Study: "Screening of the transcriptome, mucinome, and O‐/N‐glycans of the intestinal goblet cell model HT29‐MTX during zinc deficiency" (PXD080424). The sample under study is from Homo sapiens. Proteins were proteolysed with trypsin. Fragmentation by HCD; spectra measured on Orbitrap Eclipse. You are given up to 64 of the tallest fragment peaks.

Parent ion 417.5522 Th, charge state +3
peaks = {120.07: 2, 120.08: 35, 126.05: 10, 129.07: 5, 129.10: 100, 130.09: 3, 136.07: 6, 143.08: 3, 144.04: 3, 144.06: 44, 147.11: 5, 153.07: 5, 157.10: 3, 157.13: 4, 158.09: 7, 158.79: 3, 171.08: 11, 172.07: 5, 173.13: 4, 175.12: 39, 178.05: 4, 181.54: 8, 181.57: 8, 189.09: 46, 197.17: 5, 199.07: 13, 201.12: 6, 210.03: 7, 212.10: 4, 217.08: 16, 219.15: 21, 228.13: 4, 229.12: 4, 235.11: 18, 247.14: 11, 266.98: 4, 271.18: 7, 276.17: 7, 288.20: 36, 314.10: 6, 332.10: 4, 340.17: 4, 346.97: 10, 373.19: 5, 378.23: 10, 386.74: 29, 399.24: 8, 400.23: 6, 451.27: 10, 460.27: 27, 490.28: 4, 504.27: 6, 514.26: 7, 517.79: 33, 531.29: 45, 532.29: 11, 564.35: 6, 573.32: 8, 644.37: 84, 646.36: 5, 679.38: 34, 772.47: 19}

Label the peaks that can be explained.
- 175.12: y1
- 288.20: y2
- 531.29: y4
- 644.37: y5
- 772.47: y6
- 386.74: y6^2
- 460.27: y7^2
- 517.79: y8^2
- 217.08: b2
- 158.09: y1-17
- 271.18: y2-17
- 399.24: y3-18
- 514.26: y4-17
- 378.23: y6-17^2
- 451.27: y7-18^2
- 199.07: b2-18
- 314.10: b3-18
- 189.09: a2
- 276.17: int. FK
- 120.08: Imm-F

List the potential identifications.
- DTDFKLNELR | 0.99